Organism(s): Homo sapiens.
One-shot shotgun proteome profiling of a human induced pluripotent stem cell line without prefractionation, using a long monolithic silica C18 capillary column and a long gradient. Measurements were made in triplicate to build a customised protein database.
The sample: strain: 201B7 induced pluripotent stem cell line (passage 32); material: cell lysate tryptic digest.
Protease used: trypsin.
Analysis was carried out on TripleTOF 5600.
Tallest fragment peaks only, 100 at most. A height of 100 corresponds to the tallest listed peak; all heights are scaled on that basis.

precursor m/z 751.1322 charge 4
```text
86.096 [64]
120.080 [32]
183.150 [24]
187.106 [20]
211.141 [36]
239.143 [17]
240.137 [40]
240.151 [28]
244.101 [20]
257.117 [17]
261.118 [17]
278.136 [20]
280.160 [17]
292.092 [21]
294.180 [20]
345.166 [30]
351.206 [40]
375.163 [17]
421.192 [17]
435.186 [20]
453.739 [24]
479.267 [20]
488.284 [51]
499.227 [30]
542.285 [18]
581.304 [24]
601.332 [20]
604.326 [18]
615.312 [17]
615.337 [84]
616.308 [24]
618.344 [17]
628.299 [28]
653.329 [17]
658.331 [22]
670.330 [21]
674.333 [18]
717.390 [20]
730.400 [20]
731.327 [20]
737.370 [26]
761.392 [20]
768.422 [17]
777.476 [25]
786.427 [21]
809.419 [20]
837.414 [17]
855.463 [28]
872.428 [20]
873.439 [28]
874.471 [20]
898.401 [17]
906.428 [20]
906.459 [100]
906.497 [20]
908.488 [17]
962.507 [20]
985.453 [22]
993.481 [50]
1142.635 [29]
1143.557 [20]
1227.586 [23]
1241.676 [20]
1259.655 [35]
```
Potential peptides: {"KVDSSVLGSLSSVPLTGFSFSPGNSSLFGK": 0.60}
Measured neutral mass: 3000.500 Da
Peak identities: L/I immonium at 86.096 | F immonium at 120.080 | y2-NH3+ at 187.106 | b2-NH3+ at 211.141 | y3+ at 351.206 | y9++ at 453.739 | b8-H2O+ at 768.422 | b8+ at 786.427 | y8+ at 809.419 | b9-H2O+ at 855.463 | y9+ at 906.459 | y10+ at 993.481 | b12-NH3+ at 1143.557 | y12+ at 1227.586 | b13-H2O+ at 1241.676 | b13+ at 1259.655